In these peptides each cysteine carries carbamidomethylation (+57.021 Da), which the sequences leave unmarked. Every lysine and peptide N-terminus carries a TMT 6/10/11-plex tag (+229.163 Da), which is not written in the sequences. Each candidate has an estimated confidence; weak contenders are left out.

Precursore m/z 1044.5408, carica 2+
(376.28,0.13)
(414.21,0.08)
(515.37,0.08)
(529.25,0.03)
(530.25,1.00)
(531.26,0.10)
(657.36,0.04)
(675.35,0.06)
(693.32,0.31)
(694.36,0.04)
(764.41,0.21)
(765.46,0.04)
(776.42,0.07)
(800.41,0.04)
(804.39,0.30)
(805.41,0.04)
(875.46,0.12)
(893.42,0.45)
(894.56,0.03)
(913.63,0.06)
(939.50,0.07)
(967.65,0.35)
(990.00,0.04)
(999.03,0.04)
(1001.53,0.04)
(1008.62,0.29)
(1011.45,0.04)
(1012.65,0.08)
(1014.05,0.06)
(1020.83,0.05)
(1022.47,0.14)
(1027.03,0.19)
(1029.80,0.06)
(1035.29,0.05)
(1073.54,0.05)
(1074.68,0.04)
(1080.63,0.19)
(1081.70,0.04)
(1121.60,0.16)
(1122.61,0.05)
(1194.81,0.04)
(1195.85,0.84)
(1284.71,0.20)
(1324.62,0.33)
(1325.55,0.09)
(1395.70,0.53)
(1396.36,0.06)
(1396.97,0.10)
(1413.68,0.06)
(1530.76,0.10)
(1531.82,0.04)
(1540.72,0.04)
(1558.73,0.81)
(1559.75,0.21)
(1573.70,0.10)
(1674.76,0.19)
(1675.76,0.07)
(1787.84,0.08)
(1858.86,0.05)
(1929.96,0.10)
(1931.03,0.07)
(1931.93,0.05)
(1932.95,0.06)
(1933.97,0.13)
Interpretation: AITCEYLDEAYPGK [0.99]
Precursor mass error: +0.9 ppm; Cleavages seen: 12 of 13; Source protein: Glutathione S-transferase omega-1 (GSTO1, P78417); Observed mass: 2087.067 Da; Cleavage: one end was not made by the enzyme
Peaks accounted for: y(1) 376.28, y(3) 530.25, y(4) 693.32, y(5) 764.41, y(6) 893.42, y(7) 1008.62, y(8) 1121.60, y(9) 1284.71, y(10) 1413.68, y(11) 1573.70, y(12) 1674.76, y(13) 1787.84, b(2) 414.21, b(3) 515.37, b(5) 804.39, b(6) 967.65, b(7) 1080.63, b(9) 1324.62, b(10) 1395.70, b(11) 1558.73, y(6)-18 875.46, b(4)-18 657.36, b(11)-18 1540.72, a(5) 776.42, a(6) 939.50, a(11) 1530.76, y(3)+i 531.26, y(4)+i 694.36, y(5)+i 765.46, b(5)+i 805.41, b(7)+i 1081.70, y(8)+i 1122.61, b(9)+i 1325.55, b(11)+i 1559.75, y(12)+i 1675.76

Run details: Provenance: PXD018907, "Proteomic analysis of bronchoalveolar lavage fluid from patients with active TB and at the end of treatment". The sample was prepared from Homo sapiens. Exploratory study of the host proteome in bronchoalveolar lavage fluid supernatant from tuberculosis patients, comparing active pretreatment TB cases with clinically cured patients at the end of standard 6-month therapy (one of whom later relapsed). All ten patient samples were multiplexed in a single TMT 10-plex set and fractionated into 10 fractions before LC-MS. Experimental condition: material: bronchoalveolar lavage fluid supernatant; mixed groups: active TB pretreatment and end of treatment in one TMT set; extract: albumin and IgG depleted, C18 StageTip fractionated peptides; fraction: fraction 3. The proteins were cleaved with trypsin. The measurements used Orbitrap Fusion Lumos as the mass spectrometer and CID for fragmentation. Fragment masses are of low resolution, good to about 0.5 m/z.